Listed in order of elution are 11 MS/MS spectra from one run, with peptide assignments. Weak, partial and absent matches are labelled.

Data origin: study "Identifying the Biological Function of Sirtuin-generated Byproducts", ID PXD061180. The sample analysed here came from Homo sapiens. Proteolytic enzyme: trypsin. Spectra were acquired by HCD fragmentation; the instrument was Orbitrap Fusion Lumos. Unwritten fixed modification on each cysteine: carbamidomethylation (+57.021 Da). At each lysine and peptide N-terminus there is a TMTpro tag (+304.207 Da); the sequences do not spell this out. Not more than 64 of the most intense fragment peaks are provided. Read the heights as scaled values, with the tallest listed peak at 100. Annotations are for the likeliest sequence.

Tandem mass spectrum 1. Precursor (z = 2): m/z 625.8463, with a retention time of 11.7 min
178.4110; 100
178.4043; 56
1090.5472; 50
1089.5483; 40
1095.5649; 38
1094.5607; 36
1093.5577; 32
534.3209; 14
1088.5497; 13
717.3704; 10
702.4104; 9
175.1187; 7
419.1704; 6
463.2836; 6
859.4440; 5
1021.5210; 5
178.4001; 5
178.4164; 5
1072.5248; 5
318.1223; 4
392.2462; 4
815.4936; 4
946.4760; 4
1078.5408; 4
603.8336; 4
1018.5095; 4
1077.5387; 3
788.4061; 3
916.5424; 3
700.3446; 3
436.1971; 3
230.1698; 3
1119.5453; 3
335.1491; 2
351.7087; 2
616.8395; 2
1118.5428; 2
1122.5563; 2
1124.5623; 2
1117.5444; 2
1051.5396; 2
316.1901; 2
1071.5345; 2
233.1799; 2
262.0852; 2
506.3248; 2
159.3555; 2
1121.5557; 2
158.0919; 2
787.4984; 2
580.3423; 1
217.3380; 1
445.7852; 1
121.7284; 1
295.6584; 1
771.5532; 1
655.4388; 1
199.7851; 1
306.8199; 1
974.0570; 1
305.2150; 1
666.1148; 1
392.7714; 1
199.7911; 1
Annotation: 175.1187 is y(1), 335.1491 is y(2), 436.1971 is y(3), 717.3704 is y(6), 788.4061 is y(7), 859.4440 is y(8), 392.2462 is b(1), 463.2836 is b(2), 534.3209 is b(3), 702.4104 is b(5), 815.4936 is b(6), 916.5424 is b(7), 158.0919 is y(1)-NH3, 318.1223 is y(2)-NH3, 419.1704 is y(3)-NH3, 700.3446 is y(6)-NH3, 506.3248 is a(3), 787.4984 is a(6), 616.8395 is precursor-H2O^2, 305.2150 is cleaved tag
First choice: SAAPAITCR (confidence 0.99)
Taxon: Homo sapiens; Measured neutral mass: 1249.678 Da; Cleavage: one end was not made by the enzyme

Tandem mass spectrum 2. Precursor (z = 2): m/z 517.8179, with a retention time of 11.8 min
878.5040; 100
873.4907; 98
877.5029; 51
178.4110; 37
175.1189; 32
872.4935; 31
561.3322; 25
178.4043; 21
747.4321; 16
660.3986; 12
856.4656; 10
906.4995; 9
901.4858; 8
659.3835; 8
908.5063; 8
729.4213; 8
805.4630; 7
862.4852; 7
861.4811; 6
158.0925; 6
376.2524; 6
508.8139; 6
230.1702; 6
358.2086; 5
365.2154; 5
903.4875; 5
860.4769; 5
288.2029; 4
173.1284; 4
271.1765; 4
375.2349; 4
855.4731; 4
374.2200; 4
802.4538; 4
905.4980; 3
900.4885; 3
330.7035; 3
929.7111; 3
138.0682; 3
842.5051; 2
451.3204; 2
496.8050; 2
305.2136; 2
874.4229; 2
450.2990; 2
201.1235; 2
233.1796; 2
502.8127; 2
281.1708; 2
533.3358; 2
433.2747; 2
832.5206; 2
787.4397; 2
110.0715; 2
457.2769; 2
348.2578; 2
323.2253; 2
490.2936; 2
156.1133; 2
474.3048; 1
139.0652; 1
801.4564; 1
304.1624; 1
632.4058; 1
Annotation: 175.1189 is y(1), 288.2029 is y(2), 375.2349 is y(3), 474.3048 is y(4), 659.3835 is y(6), 376.2524 is b(1), 433.2747 is b(2), 561.3322 is b(3), 660.3986 is b(4), 747.4321 is b(5), 158.0925 is y(1)-NH3, 271.1765 is y(2)-NH3, 358.2086 is y(3)-NH3, 457.2769 is y(4)-NH3, 729.4213 is b(5)-H2O, 842.5051 is b(6)-H2O, 348.2578 is a(1), 533.3358 is a(3), 632.4058 is a(4), 508.8139 is precursor-H2O^2, 305.2136 is cleaved tag
First choice: AGQVSIR (confidence 0.99)
Taxon: Homo sapiens; Measured neutral mass: 1033.621 Da; Cleavage: one end was not made by the enzyme

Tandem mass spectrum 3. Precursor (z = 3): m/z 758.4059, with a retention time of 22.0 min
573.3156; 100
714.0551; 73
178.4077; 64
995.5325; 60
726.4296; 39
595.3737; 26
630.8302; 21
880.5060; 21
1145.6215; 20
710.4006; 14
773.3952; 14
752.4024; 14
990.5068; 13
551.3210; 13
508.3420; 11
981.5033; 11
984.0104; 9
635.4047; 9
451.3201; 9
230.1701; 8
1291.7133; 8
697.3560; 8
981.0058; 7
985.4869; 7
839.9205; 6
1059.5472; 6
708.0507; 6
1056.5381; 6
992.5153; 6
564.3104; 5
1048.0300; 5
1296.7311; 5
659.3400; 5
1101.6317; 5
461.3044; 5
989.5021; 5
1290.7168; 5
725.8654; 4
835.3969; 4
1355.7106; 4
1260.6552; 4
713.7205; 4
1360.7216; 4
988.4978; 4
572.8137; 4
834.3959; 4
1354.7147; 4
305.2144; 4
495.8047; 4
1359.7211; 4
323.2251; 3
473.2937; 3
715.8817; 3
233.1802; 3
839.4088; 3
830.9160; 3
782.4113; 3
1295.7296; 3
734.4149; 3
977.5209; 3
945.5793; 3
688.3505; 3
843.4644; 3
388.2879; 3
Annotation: 451.3201 is y(1), 508.3420 is y(2), 595.3737 is y(3), 710.4006 is y(4), 880.5060 is y(6), 995.5325 is y(7), 697.3560 is b(9)^2, 725.8654 is b(10)^2, 782.4113 is b(11)^2, 839.9205 is b(12)^2, 977.5209 is y(7)-H2O, 843.4644 is b(5)-NH3, 1260.6552 is b(8)-H2O, 630.8302 is b(8)-H2O^2, 688.3505 is b(9)-H2O^2, 830.9160 is b(12)-H2O^2, 752.4024 is precursor-H2O^3, 305.2144 is cleaved tag
First choice: NRPTSISW[Dioxidation]DGLDSGK (confidence 0.85)
Taxon: Homo sapiens; Measured neutral mass: 2272.196 Da

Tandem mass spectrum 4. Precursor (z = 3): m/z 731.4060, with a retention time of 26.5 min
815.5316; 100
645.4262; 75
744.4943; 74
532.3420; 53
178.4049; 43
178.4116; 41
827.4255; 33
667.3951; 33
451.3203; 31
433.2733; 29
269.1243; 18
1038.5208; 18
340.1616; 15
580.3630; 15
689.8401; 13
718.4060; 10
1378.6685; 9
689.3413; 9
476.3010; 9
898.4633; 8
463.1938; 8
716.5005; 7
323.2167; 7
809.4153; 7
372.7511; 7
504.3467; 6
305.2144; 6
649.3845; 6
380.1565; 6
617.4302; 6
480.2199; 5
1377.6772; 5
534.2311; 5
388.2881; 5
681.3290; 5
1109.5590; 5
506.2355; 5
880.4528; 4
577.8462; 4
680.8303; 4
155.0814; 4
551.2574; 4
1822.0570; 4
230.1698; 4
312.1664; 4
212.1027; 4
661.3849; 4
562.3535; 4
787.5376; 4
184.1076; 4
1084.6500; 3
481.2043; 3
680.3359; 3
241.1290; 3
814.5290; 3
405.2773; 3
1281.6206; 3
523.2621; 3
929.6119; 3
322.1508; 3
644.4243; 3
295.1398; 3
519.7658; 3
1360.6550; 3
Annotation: 451.3203 is y(1), 580.3630 is y(2), 667.3951 is y(3), 827.4255 is y(4), 898.4633 is y(5), 1038.5208 is y(7), 519.7658 is y(7)^2, 1109.5590 is y(8), 1377.6772 is y(11), 689.3413 is y(11)^2, 433.2733 is b(1), 532.3420 is b(2), 645.4262 is b(3), 744.4943 is b(4), 815.5316 is b(5), 562.3535 is y(2)-H2O, 649.3845 is y(3)-H2O, 809.4153 is y(4)-H2O, 1360.6550 is y(11)-NH3, 680.3359 is y(11)-H2O^2, 680.8303 is y(11)-NH3^2, 405.2773 is a(1), 504.3467 is a(2), 617.4302 is a(3), 716.5005 is a(4), 787.5376 is a(5), 155.0814 is internal PG, 212.1027 is internal AGT[Dehydrated], 269.1243 is internal PGN, 340.1616 is internal APGN, 480.2199 is internal PGNAGT[Dehydrated], 305.2144 is cleaved tag, 681.3290 is y(11)-NH3^2 iso1, 689.8401 is y(11)^2 iso1
First choice: QVLVAPGNAGT[Dehydrated]ACSEK (confidence 0.85)
Taxon: Homo sapiens; Measured neutral mass: 2191.196 Da

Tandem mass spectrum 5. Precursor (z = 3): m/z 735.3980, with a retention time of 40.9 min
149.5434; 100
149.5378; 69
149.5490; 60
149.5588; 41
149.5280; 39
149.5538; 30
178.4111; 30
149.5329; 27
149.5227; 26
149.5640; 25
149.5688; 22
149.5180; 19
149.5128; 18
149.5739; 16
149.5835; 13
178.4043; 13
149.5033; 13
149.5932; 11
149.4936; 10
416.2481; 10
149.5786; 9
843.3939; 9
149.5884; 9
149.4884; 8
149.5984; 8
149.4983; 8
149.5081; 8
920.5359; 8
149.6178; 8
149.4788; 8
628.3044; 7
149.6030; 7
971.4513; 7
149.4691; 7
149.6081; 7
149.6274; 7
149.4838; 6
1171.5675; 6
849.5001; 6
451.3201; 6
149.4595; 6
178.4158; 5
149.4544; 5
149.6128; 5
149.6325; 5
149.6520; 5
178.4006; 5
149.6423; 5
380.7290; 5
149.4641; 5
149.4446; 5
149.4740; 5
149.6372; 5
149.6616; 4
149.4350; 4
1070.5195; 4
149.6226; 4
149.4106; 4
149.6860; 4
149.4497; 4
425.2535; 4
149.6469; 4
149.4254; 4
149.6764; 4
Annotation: 628.3044 is y(5), 843.3939 is y(7), 971.4513 is y(8), 1070.5195 is y(9), 1171.5675 is y(10), 849.5001 is b(6), 920.5359 is b(7)
First choice: TLTGTAALTVQSQED[Dehydrated]NLR (confidence 0.20); TLTGTAALTVQSQE[Dehydrated]DNLR (confidence 0.10)
These differ only in where the modification sits.
Measured neutral mass: 2203.172 Da

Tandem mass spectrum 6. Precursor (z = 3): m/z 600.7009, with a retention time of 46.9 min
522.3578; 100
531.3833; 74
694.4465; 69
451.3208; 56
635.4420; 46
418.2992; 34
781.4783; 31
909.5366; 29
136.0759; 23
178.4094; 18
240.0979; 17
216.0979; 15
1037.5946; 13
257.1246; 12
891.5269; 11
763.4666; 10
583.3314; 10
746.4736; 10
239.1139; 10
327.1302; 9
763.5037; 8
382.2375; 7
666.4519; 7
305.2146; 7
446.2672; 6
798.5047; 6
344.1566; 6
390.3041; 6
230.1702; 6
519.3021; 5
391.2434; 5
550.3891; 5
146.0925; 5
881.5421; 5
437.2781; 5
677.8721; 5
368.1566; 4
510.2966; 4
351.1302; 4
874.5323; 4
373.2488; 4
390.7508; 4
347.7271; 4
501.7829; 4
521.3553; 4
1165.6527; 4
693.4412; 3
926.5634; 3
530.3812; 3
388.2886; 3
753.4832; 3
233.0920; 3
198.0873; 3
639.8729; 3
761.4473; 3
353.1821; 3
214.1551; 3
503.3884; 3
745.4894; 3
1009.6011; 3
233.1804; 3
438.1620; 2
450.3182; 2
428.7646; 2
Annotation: 451.3208 is y(1), 522.3578 is y(2), 635.4420 is y(3), 763.5037 is y(4), 418.2992 is b(1), 531.3833 is b(2), 694.4465 is b(3), 781.4783 is b(4), 909.5366 is b(5), 1037.5946 is b(6), 1165.6527 is b(7), 745.4894 is y(4)-H2O, 746.4736 is y(4)-NH3, 874.5323 is y(5)-NH3, 763.4666 is b(4)-H2O, 891.5269 is b(5)-H2O, 390.3041 is a(1), 503.3884 is a(2), 666.4519 is a(3), 753.4832 is a(4), 881.5421 is a(5), 1009.6011 is a(6), 198.0873 is internal SQ-H2O, 216.0979 is internal SQ, 257.1246 is internal QQ, 344.1566 is internal SQQ, 136.0759 is imm(Y), 305.2146 is cleaved tag
First choice: LLYSQQQLAK (confidence 0.99)
Taxon: Homo sapiens; Measured neutral mass: 1799.081 Da; Cleavage: one end was not made by the enzyme

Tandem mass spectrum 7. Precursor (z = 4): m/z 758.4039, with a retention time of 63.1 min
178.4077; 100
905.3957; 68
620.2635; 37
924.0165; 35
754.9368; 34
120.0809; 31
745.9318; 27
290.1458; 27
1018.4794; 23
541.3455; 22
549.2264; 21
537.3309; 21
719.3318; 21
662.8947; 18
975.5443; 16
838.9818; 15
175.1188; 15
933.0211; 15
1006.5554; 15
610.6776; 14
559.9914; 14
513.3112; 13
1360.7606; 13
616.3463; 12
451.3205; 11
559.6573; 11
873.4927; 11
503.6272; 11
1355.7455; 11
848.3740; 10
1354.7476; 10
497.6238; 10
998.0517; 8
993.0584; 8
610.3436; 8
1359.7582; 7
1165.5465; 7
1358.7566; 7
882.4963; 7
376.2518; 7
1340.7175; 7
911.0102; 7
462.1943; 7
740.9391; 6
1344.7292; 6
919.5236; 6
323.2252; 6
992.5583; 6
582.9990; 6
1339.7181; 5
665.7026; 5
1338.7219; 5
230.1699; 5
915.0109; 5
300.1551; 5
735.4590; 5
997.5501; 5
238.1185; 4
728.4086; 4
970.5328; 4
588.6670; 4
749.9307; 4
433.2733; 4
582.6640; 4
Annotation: 175.1188 is y(1), 290.1458 is y(2), 462.1943 is y(4), 549.2264 is y(5), 620.2635 is y(6), 719.3318 is y(7), 848.3740 is y(8), 905.3957 is y(9), 1018.4794 is y(10), 1165.5465 is y(11), 376.2518 is b(1), 513.3112 is b(2), 537.3309 is b(7)^2, 662.8947 is b(10)^2, 754.9368 is b(12)^2, 503.6272 is b(12)^3, 838.9818 is b(14)^2, 559.6573 is b(14)^3, 882.4963 is b(15)^2, 588.6670 is b(15)^3, 933.0211 is b(16)^2, 1006.5554 is b(17)^2, 745.9318 is b(12)-H2O^2, 873.4927 is b(15)-H2O^2, 924.0165 is b(16)-H2O^2, 997.5501 is b(17)-H2O^2, 300.1551 is internal LGE, 120.0809 is imm(F), 559.9914 is b(14)^3 iso1, 998.0517 is b(17)-H2O^2 iso1
First choice: AHPRPPLPPGPSPASTFLGEVASGDDR via the M+1 peak (confidence 0.99)
Taxon: Homo sapiens; Measured neutral mass: 3029.586 Da (M+1 peak)

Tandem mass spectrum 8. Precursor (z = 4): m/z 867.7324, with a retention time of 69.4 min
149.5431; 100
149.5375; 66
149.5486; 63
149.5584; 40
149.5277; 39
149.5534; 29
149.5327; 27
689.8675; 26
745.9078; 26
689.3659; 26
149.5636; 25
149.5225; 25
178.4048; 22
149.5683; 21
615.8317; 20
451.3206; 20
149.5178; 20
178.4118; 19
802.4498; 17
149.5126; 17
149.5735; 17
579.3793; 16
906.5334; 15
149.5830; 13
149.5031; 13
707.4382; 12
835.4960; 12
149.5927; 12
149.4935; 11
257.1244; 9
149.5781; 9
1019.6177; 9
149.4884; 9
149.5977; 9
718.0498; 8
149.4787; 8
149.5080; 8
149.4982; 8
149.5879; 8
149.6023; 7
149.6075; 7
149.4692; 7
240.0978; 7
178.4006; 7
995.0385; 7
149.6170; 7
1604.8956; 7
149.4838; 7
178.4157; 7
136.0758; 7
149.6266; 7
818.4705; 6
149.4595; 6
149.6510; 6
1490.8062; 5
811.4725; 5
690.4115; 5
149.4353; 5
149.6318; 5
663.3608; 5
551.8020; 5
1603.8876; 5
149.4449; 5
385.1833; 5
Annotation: 451.3206 is y(1), 579.3793 is y(2), 707.4382 is y(3), 835.4960 is y(4), 906.5334 is y(5), 1019.6177 is y(6), 811.4725 is b(4), 551.8020 is b(6)^2, 615.8317 is b(7)^2, 689.3659 is b(8)^2, 1490.8062 is b(9), 745.9078 is b(9)^2, 1603.8876 is b(10), 802.4498 is b(10)^2, 690.4115 is y(3)-NH3, 818.4705 is y(4)-NH3, 385.1833 is internal QQQ, 136.0758 is imm(Y), 689.8675 is b(8)^2 iso1, 1604.8956 is b(10) iso1
First choice: QHLQYQQFLIQQQYAQVLAQQQK (confidence 0.99)
Taxon: Homo sapiens; Measured neutral mass: 3466.900 Da; Cleavage: one end was not made by the enzyme

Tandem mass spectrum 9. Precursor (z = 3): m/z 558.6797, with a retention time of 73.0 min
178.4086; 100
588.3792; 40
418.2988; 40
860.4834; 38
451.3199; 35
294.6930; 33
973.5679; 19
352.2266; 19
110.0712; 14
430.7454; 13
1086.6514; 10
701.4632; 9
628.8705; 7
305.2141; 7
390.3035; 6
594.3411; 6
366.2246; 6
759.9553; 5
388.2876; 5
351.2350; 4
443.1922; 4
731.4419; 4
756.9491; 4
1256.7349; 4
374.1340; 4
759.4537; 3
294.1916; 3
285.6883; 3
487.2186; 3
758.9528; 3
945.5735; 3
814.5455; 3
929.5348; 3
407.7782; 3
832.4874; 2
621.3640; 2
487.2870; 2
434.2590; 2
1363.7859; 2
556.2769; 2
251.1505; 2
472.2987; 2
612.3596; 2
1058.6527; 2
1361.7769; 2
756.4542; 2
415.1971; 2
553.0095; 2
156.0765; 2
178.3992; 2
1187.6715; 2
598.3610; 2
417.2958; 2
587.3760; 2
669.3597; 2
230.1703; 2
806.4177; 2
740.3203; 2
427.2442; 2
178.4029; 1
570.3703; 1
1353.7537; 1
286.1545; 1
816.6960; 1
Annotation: 451.3199 is y(1), 588.3792 is y(2), 294.6930 is y(2)^2, 701.4632 is y(3), 351.2350 is y(3)^2, 814.5455 is y(4), 407.7782 is y(4)^2, 472.2987 is y(5)^2, 1256.7349 is y(8), 628.8705 is y(8)^2, 418.2988 is b(1), 731.4419 is b(4), 860.4834 is b(5), 973.5679 is b(6), 1086.6514 is b(7), 612.3596 is b(8)^2, 570.3703 is y(2)-H2O, 390.3035 is a(1), 832.4874 is a(5), 945.5735 is a(6), 1058.6527 is a(7), 553.0095 is precursor-NH3^3, 251.1505 is internal LH, 443.1922 is internal PS[Dehydrated]FE, 556.2769 is internal PS[Dehydrated]FEL, 669.3597 is internal PS[Dehydrated]FELL, 110.0712 is imm(H), 305.2141 is cleaved tag
First choice: LPS[Dehydrated]FELLHK (confidence 0.85)
Taxon: Homo sapiens; Measured neutral mass: 1673.017 Da

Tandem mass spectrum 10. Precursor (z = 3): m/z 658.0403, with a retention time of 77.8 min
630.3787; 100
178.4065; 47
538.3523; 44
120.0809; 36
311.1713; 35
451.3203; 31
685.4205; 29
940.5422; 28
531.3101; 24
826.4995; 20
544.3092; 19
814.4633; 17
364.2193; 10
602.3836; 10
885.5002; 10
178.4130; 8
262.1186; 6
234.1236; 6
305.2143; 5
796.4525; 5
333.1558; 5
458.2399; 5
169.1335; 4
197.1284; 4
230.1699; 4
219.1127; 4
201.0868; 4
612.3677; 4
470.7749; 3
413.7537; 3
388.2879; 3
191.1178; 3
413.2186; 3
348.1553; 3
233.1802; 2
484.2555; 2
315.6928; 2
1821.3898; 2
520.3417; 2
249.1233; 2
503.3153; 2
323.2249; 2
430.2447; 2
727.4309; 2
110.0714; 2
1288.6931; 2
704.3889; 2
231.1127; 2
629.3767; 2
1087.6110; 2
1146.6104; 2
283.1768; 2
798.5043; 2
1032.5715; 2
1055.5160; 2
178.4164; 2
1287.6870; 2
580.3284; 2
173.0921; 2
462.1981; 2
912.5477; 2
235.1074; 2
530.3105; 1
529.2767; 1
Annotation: 451.3203 is y(1), 538.3523 is y(2), 685.4205 is y(3), 814.4633 is y(4), 885.5002 is y(5), 1032.5715 is y(6), 1146.6104 is y(7), 531.3101 is b(2), 630.3787 is b(3), 727.4309 is b(4), 826.4995 is b(5), 940.5422 is b(6), 1087.6110 is b(7), 1287.6870 is b(9), 520.3417 is y(2)-H2O, 796.4525 is y(4)-H2O, 612.3677 is b(3)-H2O, 503.3153 is a(2), 602.3836 is a(3), 798.5043 is a(5), 912.5477 is a(6), 169.1335 is internal VP-CO, 173.0921 is internal AE-CO, 191.1178 is internal FA-CO, 197.1284 is internal VP, 201.0868 is internal AE, 219.1127 is internal FA, 234.1236 is internal NF-CO, 235.1074 is internal FS, 262.1186 is internal NF, 311.1713 is internal PVN, 333.1558 is internal NFA, 348.1553 is internal FAE, 458.2399 is internal PVNF, 462.1981 is internal NFAE, 529.2767 is internal PVNFA, 120.0809 is imm(F), 305.2143 is cleaved tag, 1288.6931 is b(9) iso1
First choice: PEVPVNFAEFSK (confidence 0.99)
Taxon: Homo sapiens; Measured neutral mass: 1971.099 Da; Cleavage: one end was not made by the enzyme

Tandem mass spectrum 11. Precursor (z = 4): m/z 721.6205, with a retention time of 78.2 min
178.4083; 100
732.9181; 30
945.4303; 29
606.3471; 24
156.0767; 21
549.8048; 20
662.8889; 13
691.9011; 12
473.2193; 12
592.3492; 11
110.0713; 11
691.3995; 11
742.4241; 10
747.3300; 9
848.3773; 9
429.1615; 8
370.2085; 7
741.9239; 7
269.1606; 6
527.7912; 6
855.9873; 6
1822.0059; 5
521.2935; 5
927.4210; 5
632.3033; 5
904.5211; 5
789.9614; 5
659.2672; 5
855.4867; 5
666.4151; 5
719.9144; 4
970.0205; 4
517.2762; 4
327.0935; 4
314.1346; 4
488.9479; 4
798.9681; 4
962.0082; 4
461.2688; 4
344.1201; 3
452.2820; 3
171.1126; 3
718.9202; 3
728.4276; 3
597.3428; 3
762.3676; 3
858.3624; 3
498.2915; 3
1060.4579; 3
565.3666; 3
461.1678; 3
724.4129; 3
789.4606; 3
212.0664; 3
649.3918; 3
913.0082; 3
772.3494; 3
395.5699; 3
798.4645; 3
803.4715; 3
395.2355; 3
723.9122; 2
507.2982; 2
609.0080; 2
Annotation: 156.0767 is y(1), 269.1606 is y(2), 370.2085 is y(3), 517.2762 is y(4), 632.3033 is y(5), 747.3300 is y(6), 848.3773 is y(7), 945.4303 is y(8), 473.2193 is y(8)^2, 1060.4579 is y(9), 452.2820 is b(1), 565.3666 is b(2), 666.4151 is b(3), 803.4715 is b(4), 904.5211 is b(5), 521.2935 is b(6)^2, 549.8048 is b(7)^2, 606.3471 is b(8)^2, 662.8889 is b(9)^2, 691.3995 is b(10)^2, 461.2688 is b(10)^3, 741.9239 is b(11)^2, 798.4645 is b(12)^2, 855.4867 is b(13)^2, 970.0205 is b(15)^2, 927.4210 is y(8)-H2O, 597.3428 is b(8)-H2O^2, 732.9181 is b(11)-H2O^2, 789.4606 is b(12)-H2O^2, 171.1126 is internal GL, 314.1346 is internal DPT, 344.1201 is internal NND, 429.1615 is internal DPTD, 110.0713 is imm(H), 691.9011 is b(10)^2 iso1, 742.4241 is b(11)^2 iso1, 789.9614 is b(12)-H2O^2 iso1, 798.9681 is b(12)^2 iso1, 855.9873 is b(13)^2 iso1
First choice: FLTHTHGLLGTLNNDPTDDFTLH (confidence 0.99)
Taxon: Homo sapiens; Measured neutral mass: 2882.453 Da; Cleavage: one end was not made by the enzyme